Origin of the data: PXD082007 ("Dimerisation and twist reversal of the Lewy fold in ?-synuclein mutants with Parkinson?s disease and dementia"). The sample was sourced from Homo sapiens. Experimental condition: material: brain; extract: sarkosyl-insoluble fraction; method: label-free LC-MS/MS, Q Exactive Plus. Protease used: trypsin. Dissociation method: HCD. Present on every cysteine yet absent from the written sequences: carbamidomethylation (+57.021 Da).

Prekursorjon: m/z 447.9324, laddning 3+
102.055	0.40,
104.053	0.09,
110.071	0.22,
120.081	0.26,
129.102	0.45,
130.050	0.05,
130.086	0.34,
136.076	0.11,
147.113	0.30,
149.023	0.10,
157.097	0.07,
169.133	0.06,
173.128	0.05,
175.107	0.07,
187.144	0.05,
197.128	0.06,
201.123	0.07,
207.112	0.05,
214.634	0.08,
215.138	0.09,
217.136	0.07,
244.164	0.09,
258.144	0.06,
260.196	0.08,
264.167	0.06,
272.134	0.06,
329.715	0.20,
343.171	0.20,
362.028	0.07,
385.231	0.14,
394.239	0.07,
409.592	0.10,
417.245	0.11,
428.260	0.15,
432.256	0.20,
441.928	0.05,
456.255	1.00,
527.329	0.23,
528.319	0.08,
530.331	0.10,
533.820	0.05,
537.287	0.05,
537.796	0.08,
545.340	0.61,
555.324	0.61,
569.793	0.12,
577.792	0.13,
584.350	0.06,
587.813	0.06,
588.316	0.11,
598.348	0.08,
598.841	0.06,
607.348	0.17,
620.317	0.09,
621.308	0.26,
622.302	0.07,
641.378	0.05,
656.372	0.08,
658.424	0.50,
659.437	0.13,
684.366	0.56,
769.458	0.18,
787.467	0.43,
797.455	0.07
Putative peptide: DRALVELLREK
How sure: firm, 99%
PTMs: none; Molecular formula: C58H104N18O18; Monoisotopic mass: 1340.7776 Da; Precursor error: -1.7 ppm; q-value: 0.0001; Taxon: Homo sapiens; Residues whose order the peaks leave open: none
Fragment matches: 102.055 is E immonium | 129.102 is y1-H2O | 130.086 is y1-NH3 | 147.113 is y1 | 258.144 is y2-H2O | 264.167 is y4-H2O 2+ | 272.134 is b2 | 329.715 is y5 2+ | 343.171 is b3 | 385.231 is y6-H2O 2+ | 394.239 is y6 2+ | 409.592 is y10 3+ | 428.260 is a4 | 432.256 is y3 | 441.928 is prec-H2O 3+ | 456.255 is b4 | 527.329 is y4-H2O | 533.820 is b9 2+ | 545.340 is y4 | 555.324 is b5 | 598.348 is b10 2+ | 656.372 is a6 | 658.424 is y5 | 684.366 is b6 | 769.458 is y6-H2O | 787.467 is y6 | 797.455 is b7